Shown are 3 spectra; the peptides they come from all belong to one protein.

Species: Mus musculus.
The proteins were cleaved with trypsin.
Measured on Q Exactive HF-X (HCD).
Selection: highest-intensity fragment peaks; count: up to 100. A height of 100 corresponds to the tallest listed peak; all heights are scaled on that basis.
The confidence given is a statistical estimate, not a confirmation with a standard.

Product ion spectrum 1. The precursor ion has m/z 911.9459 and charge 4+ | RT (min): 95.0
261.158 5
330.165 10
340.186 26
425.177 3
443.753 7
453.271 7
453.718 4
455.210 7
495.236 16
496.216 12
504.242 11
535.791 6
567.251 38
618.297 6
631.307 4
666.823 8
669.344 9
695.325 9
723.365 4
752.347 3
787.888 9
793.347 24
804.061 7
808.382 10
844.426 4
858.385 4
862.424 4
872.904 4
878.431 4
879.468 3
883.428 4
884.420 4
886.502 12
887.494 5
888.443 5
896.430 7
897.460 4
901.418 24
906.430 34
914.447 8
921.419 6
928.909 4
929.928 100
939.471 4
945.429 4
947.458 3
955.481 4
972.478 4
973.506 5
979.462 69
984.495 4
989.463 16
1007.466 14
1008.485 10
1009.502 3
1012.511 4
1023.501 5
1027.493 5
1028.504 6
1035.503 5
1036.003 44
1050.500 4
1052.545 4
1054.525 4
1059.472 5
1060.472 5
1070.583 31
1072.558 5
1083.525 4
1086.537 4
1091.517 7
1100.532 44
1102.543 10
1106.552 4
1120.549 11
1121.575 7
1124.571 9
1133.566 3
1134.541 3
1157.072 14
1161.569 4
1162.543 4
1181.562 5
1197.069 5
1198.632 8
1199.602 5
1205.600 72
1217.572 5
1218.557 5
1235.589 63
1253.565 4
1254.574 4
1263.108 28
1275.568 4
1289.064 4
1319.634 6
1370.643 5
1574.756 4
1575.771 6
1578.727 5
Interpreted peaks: 695.33 = y6 | 858.39 = y7 +Y | 945.43 = y8 +S | 1059.47 = y9 +N | 808.38 = y14^2 | 872.90 = y15^2 +E | 901.42 = y16^2 +G | 929.93 = y17^2 +G | 979.46 = y18^2 +V | 1036.00 = y19^2 +I | 1100.53 = y20^2 +E | 1157.07 = y21^2 +L | 1205.60 = y22^2 +P | 804.06 = y22^3 | 1263.11 = y23^2 +D | 1319.63 = y24^2 +L | 425.18 = b4 | 496.22 = b5 +A | 567.25 = b6 +A | 793.35 = b8 +PE | 906.43 = b9 +I | 453.72 = b9^2 | 1007.47 = b10 +T | 504.24 = b10^2 | 1120.55 = b11 +L | 1235.59 = b12 +D | 618.30 = b12^2 | 666.82 = b13^2 +P | 723.37 = b14^2 +L | 1574.76 = b15 +E | 787.89 = b15^2 | 844.43 = b16^2 +I | 921.42 = y17-NH3^2 | 1027.49 = y19-NH3^2 | 1091.52 = y20-H2O^2 | 1197.07 = y22-NH3^2 | 1254.57 = y23-NH3^2 | 989.46 = b10-H2O | 495.24 = b10-H2O^2 | 1102.54 = b11-H2O | 1217.57 = b12-H2O | 878.43 = a9 | 330.17 = internal TLD | 340.19 = internal PEI | 453.27 = internal PLEI | 455.21 = internal DPLE | 669.34 = internal PEITLD | 1060.47 = y9 M+1 | 1575.77 = b15 M+1
Candidate: TADHAAPEITLDPLEIVGGEIRASENSYFCQAAR
Confidence in the match: 0.99
Other contenders: none in contention

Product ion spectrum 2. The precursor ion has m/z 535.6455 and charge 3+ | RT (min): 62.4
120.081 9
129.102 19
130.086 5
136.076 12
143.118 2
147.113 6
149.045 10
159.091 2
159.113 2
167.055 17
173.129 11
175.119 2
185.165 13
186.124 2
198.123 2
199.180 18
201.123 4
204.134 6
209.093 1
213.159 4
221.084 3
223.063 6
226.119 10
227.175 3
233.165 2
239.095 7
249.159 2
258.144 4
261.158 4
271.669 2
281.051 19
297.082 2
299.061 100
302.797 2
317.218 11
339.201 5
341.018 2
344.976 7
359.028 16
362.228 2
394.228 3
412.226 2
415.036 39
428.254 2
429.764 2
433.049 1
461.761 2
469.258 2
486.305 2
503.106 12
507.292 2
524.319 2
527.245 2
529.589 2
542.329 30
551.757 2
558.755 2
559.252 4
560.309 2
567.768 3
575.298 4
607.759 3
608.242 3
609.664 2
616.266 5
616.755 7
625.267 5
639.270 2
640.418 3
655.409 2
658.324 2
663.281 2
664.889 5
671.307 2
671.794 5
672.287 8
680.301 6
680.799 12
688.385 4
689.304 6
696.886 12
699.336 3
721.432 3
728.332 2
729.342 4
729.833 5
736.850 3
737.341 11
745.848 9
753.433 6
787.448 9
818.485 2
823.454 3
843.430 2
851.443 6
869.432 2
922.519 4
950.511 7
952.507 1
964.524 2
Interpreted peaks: 147.11 = y1 +K | 204.13 = y2 +G | 317.22 = y3 +L | 159.11 = y3^2 | 542.33 = y5 +PQ | 271.67 = y5^2 | 655.41 = y6 +I | 818.49 = y7 +Y | 696.89 = y12^2 | 753.43 = y13^2 +L | 213.16 = b2 +VL | 640.42 = b6 | 787.45 = b7 +M(+15.99) | 394.23 = b7^2 | 950.51 = b8 +Y | 129.10 = y1-H2O | 130.09 = y1-NH3 | 186.12 = y2-H2O | 428.25 = y4-NH3 | 664.89 = y12-CH4SO^2 | 721.43 = y13-CH4SO^2 | 185.17 = a2 | 922.52 = a8 | 339.20 = internal IPQ | 136.08 = imm. Y
Candidate: VLSRALM(+15.99)YIPQLGK
Confidence in the match: 0.99
Other contenders: none in contention

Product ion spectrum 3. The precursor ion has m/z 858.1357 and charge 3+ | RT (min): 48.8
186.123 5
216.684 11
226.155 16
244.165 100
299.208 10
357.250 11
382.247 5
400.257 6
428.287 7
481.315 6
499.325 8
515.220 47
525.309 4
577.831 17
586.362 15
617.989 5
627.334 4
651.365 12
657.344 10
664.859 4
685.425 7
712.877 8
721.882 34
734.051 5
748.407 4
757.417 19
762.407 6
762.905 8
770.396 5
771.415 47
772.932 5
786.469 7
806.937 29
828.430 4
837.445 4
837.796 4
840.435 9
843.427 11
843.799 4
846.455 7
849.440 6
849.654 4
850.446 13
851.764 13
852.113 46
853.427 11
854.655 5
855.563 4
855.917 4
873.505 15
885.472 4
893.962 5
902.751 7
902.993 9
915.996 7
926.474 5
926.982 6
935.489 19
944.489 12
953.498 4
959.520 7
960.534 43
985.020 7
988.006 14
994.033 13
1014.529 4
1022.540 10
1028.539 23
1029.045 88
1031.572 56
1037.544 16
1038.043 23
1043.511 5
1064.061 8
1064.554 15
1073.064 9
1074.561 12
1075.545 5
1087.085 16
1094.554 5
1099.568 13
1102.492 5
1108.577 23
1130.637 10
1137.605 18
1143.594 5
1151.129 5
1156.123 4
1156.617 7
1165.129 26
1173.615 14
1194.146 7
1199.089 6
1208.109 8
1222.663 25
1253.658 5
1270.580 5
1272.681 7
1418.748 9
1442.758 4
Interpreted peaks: 244.17 = y2 +PK | 357.25 = y3 +L | 428.29 = y4 +A | 586.36 = y6 +GT | 685.43 = y7 +V | 786.47 = y8 +T | 873.51 = y9 +S | 960.53 = y10 +S | 1031.57 = y11 +A | 1130.64 = y12 +V | 1418.75 = y15 +SSN | 988.01 = y20^2 | 1037.54 = y21^2 +V | 1087.09 = y22^2 +V | 1137.61 = y23^2 +T | 1194.15 = y24^2 +L | 1222.66 = y25^2 +G | 186.12 = b2 +KG | 299.21 = b3 +L | 400.26 = b4 +T | 499.33 = b5 +V | 577.83 = b11^2 | 664.86 = b13^2 +SS | 1442.76 = b14 +N | 721.88 = b14^2 | 771.42 = b15^2 +V | 806.94 = b16^2 +A | 850.45 = b17^2 +S | 893.96 = b18^2 +S | 944.49 = b19^2 +T | 994.03 = b20^2 +V | 1022.54 = b21^2 +G | 1073.06 = b22^2 +T | 1108.58 = b23^2 +A | 1165.13 = b24^2 +L | 226.16 = y2-H2O | 1014.53 = y11-NH3 | 1028.54 = y21-H2O^2 | 1029.05 = y21-NH3^2 | 382.25 = b4-H2O | 481.32 = b5-H2O | 712.88 = b14-H2O^2 | 762.41 = b15-H2O^2 | 762.91 = b15-NH3^2 | 935.49 = b19-H2O^2 | 985.02 = b20-H2O^2 | 1064.06 = b22-H2O^2 | 1064.55 = b22-NH3^2 | 1099.57 = b23-H2O^2 | 1156.12 = b24-H2O^2 | 1156.62 = b24-NH3^2 | 1038.04 = y21^2 M+1
Candidate: KGLTVVTRSPDSSNVASSTVGTALPK
Confidence in the match: 0.99
Other contenders: none in contention

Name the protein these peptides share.
HECT domain E3 ubiquitin protein ligase 4 (Hectd4, E9Q2E4).